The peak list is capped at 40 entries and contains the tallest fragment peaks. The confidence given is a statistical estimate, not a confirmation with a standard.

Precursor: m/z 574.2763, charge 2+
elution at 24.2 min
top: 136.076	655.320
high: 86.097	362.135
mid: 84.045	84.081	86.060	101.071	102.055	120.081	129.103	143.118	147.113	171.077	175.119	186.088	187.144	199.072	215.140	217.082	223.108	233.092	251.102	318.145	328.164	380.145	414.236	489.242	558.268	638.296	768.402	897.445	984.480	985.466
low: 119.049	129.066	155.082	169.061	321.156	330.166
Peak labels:
ion	m/z
Imm-E-H2O	84.045
Imm-L/I	86.097
Imm-E	102.055
Imm-Y	136.076
int. PG	155.082
y1	175.119
int. SE-H2O	199.072
int. SE	217.082
a2	223.108
b2-H2O	233.092
b2	251.102
int. PGY	318.145
y2-NH3	321.156
y5²⁺	328.164
int. SEL	330.166
b3-H2O	362.135
b3	380.145
y4	558.268
y5-NH3	638.296
y5	655.320
y6	768.402
y7	897.445
y8	984.480
Candidates, best first:
1. YSELPGYYR (0.99)
Modified residues: none | Formula: C54H74N12O16 | Calculated monoisotopic mass: 1146.5346 Da | Share of listed intensity explained: 76% | Backbone bonds with an ion: 6 of 8 | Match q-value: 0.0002 | Protein match: Butyryl-CoA:acetate CoA-transferase (ANACAC_01149, B0MC58) | Location: 103-111 | Taxon: Anaerostipes caccae | Measured neutral mass: 1146.538 Da

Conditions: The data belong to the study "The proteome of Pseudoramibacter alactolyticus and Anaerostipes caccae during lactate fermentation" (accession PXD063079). The study's record names Anaerostipes caccae and Pseudoramibacter alactolyticus. The sample: material: cells; time: mid-exponential phase. Digested with trypsin. Precursors were fragmented using HCD; instrument: Q Exactive.